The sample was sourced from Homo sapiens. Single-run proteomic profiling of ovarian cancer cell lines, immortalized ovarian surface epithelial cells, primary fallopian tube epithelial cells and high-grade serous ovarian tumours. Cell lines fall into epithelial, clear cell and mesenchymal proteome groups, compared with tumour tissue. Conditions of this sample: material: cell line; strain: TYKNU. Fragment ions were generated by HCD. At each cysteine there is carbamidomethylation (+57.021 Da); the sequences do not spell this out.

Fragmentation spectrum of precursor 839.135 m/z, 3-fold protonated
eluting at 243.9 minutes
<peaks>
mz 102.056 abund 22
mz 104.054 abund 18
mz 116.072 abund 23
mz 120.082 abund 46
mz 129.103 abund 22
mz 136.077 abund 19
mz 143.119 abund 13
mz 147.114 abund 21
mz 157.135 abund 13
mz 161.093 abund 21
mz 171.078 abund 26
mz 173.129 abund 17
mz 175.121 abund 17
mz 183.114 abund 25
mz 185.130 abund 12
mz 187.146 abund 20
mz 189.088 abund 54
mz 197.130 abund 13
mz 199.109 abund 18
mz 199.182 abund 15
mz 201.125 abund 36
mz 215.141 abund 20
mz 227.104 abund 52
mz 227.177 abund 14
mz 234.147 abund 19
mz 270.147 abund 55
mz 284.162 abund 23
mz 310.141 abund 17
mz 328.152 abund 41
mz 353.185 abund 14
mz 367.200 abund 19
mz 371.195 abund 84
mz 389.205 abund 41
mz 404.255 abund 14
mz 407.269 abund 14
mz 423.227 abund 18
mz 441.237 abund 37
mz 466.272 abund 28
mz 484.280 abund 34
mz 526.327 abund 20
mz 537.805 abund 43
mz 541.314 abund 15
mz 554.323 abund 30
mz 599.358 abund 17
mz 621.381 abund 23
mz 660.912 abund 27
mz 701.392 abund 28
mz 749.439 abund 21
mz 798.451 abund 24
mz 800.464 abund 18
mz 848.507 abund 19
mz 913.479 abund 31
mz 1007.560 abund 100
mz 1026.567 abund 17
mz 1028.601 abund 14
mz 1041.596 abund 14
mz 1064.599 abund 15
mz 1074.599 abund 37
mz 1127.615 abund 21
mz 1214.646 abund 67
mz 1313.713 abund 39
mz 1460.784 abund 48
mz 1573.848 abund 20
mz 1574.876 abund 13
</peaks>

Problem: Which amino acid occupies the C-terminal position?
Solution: K, that is, lysine.

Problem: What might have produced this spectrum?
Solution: STVTLPETLLFVSTLDGSLHAVSK
Match probability: 99%

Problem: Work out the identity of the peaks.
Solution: 102.056 immonium E, 120.082 immonium F, 129.103 y1-H2O, 147.114 y1, 161.093 a2, 171.078 b2-H2O, 173.129 int TV-CO, 183.114 int TV-H2O, 187.146 int TL-CO, 189.088 b2, 197.130 int TL-H2O, 199.109 int PE-CO, 199.182 int LL-CO, 201.125 int TV, 215.141 int TL, 227.104 int PE, 227.177 int LL, 234.147 y2, 270.147 b3-H2O, 310.141 int PET-H2O, 328.152 int PET, 371.195 b4-H2O, 389.205 b4, 404.255 y4, 441.237 int TLPE, 484.280 b5-H2O, 541.314 y5, 554.323 int PETLL, 701.392 int PETLLF, 798.451 y8, 913.479 y9, 1007.560 y19++, 1026.567 y10, 1127.615 y11, 1214.646 y12, 1313.713 y13, 1460.784 y14

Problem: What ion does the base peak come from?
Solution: m/z 1007.560: y19++, the last 19 residues (PETLLFVSTLDGSLHAVSK), charge 2+.

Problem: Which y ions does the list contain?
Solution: y1, y2, y4, y5, y8, y9, y10, y11, y12, y13, y14 and y19.

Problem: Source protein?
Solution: Serine/threonine-protein kinase/endoribonuclease IRE1 (ERN1, O75460), residues 24 to 47.